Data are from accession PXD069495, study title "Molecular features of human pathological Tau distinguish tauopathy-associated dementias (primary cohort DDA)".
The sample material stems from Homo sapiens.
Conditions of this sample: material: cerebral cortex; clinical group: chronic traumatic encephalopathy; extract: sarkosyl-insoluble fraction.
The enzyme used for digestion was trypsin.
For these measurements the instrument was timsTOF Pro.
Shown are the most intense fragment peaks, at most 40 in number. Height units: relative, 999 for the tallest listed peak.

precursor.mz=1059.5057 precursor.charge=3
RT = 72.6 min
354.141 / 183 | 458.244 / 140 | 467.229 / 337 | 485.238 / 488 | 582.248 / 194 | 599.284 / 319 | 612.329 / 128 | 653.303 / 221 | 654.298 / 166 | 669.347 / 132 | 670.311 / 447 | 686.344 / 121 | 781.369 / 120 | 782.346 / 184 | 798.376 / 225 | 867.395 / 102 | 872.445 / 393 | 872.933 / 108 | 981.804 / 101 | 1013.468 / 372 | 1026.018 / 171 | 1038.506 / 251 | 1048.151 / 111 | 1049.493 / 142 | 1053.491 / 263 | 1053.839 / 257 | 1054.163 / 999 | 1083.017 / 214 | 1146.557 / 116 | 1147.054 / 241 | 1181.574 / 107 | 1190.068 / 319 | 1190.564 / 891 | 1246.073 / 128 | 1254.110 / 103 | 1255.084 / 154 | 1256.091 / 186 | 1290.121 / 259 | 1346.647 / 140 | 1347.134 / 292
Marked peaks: y11^2 at 612.329, y15^2 at 872.445, y20^2 at 1146.557, y21^2 +S at 1190.068, y22^2 +Q at 1254.110, y24^2 +NA at 1346.647, b5 at 485.238, b6 +N at 599.284, b7 +A at 670.311, b8 +Q at 798.376, b10 +SQ at 1013.468, y21-17^2 at 1181.574, b4-18 at 354.141, b5-18 at 467.229, b6-17 at 582.248, b9-18 at 867.395, p-18^3 at 1053.491, p-17^3 at 1053.839, y20^2 13C at 1147.054, y21^2 13C at 1190.564
Putative IDs:
  EGANINAQSQN(deam)GFTPLYM(ox)AAQENHIDVVK 0.70
  none of these 0.30
Neutral mass: 3175.495 Da